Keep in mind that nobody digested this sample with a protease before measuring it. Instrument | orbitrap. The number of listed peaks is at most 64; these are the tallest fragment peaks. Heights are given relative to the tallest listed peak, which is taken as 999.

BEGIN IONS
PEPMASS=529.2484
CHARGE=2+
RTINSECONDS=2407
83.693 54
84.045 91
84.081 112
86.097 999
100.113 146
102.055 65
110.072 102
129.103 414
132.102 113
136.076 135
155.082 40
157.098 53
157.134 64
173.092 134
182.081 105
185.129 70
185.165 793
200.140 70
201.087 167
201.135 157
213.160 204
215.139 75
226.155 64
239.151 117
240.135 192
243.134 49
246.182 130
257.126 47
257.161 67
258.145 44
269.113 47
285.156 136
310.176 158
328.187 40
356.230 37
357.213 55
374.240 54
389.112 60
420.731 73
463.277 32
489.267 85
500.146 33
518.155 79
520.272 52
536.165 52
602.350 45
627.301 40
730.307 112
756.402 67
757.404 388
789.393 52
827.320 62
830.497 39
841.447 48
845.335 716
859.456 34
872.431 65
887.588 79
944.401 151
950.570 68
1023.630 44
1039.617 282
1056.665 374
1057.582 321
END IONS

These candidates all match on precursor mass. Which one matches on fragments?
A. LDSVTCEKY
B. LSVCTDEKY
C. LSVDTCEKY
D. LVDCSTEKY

D, peptide LVDCSTEKY. Matches among the b and y ions: 3 for A, 3 for B, 3 for C and 8 for D.

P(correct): 95%
Fragment matches: 84.045: imm. E-H2O, 84.081: imm. K-NH3, 86.097: imm. L/I, 102.055: imm. E, 136.076: imm. Y, 182.081: y(1)+, 185.165: a(2)+, 213.160: b(2)+, 310.176: y(2)+, 328.187: b(3)+, 627.301: y(5)+, 730.307: y(6)+, 827.320: y(7)-H2O+, 845.335: y(7)+, 944.401: y(8)+